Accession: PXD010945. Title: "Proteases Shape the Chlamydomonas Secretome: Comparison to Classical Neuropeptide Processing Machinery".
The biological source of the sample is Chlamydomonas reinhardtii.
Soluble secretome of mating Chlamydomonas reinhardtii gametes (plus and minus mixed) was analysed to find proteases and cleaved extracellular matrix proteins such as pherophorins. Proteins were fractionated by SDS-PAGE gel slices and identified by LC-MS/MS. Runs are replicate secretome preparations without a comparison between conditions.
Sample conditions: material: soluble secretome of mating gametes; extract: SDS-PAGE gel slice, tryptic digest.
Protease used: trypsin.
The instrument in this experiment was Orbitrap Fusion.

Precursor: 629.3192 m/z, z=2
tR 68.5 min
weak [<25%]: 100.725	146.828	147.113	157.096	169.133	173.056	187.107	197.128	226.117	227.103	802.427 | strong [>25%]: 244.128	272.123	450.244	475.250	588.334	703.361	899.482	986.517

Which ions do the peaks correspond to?
147.113 y1
475.250 y4
588.334 y5
703.361 y6
802.427 y7
899.482 y8
450.244 y8++
986.517 y9
173.056 b2
272.123 b3
244.128 a3
157.096 int. GV
169.133 int. PV-CO
187.107 int. VS
197.128 int. PV

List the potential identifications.
DGVSPVDLAQEK
Chance of being right: 0.99

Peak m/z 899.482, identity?
m/z: 899.482 | Ion: y8 | Description: the last 8 residues (PVDLAQEK), charge 1+

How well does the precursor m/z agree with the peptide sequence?
Expected m/z 629.3197; deviation -0.8 ppm.

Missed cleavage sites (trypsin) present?
Count: 0.